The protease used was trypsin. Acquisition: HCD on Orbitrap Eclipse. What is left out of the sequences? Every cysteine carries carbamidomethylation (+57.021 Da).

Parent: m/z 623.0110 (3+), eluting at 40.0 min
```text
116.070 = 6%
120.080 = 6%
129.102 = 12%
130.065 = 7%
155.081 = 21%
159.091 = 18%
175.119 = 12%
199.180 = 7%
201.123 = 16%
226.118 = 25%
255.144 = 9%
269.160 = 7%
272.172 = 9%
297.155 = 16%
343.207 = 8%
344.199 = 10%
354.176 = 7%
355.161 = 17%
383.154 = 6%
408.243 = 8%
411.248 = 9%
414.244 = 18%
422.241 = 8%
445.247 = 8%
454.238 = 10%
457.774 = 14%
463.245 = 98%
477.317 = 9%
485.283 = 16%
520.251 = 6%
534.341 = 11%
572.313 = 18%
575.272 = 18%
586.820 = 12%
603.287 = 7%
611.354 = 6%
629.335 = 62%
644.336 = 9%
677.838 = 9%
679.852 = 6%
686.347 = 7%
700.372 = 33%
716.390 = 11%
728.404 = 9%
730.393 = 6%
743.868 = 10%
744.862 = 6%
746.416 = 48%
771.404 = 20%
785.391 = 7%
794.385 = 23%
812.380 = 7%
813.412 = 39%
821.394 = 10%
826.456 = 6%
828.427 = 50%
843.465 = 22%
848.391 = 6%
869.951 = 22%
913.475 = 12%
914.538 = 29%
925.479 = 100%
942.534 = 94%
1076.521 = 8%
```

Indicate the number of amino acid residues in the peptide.
20 residues.

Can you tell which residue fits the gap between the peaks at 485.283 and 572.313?
The distance between the peaks is 87.030, which fits the residue mass of serine (S), 87.032.

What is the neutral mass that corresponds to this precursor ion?
With 1.00728 as the proton mass, (m/z − 1.00728) × 3 = 1866.011 Da.

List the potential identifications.
LLLHGPDPVPGAAGSAAAPR, 99%

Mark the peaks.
{"155.081": "internal-GP", "175.119": "y_1", "199.180": "a_2", "226.118": "internal-PGA", "255.144": "y_2-NH3", "272.172": "y_2", "297.155": "internal-PGAA", "343.207": "y_3", "354.176": "internal-PGAAG", "414.244": "y_4", "422.241": "b_8++", "454.238": "y_11-H2O++", "463.245": "y_11++", "477.317": "b_4", "485.283": "y_5", "534.341": "b_5", "572.313": "y_6", "629.335": "y_7", "700.372": "y_8", "728.404": "b_7-H2O", "746.416": "b_7", "771.404": "y_9", "828.427": "y_10", "843.465": "b_8", "914.538": "a_9", "925.479": "y_11", "942.534": "b_9"}

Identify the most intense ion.
For m/z 925.479, the assignment is y_11: the last 11 residues (PGAAGSAAAPR), charge 1+.